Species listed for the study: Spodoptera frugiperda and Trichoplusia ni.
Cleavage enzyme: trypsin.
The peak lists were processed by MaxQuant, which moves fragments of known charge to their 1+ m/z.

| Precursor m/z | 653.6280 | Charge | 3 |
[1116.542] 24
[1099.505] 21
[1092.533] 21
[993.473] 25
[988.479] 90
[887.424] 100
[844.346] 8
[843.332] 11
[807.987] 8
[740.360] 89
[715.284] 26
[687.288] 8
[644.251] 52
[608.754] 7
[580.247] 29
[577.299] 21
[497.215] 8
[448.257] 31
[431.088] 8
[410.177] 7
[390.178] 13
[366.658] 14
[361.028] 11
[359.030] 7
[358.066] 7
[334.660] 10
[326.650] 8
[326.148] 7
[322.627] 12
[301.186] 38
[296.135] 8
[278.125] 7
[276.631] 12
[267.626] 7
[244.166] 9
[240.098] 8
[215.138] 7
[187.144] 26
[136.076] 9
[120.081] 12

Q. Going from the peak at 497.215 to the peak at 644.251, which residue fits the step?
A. Between the peaks lies a gap of 147.036, matching methionine (M) with oxidation, for which the residue mass is 147.035.

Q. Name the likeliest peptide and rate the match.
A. SAHNSM(ox)AQQTFYEFGPK
How sure: 0.99
Could also be: none

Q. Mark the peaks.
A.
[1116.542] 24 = y9
[1099.505] 21 = y9-NH3
[1092.533] 21 = ?
[993.473] 25 = ?
[988.479] 90 = y8
[887.424] 100 = y7
[844.346] 8 = ?
[843.332] 11 = b8
[807.987] 8 = ?
[740.360] 89 = y6
[715.284] 26 = b7
[687.288] 8 = a7
[644.251] 52 = b6
[608.754] 7 = ?
[580.247] 29 = b6-CH4SO
[577.299] 21 = y5
[497.215] 8 = b5
[448.257] 31 = y4
[431.088] 8 = ?
[410.177] 7 = b4
[390.178] 13 = ?
[366.658] 14 = ?
[361.028] 11 = ?
[359.030] 7 = ?
[358.066] 7 = ?
[334.660] 10 = ?
[326.650] 8 = ?
[326.148] 7 = ?
[322.627] 12 = b6^2
[301.186] 38 = y3
[296.135] 8 = b3
[278.125] 7 = b3-H2O
[276.631] 12 = ?
[267.626] 7 = ?
[244.166] 9 = y2
[240.098] 8 = ?
[215.138] 7 = ?
[187.144] 26 = ?
[136.076] 9 = imm(Y)
[120.081] 12 = imm(F)

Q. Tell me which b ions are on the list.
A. b3, b4, b5, b6, b7 and b8.

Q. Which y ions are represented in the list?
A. y2, y3, y4, y5, y6, y7, y8 and y9.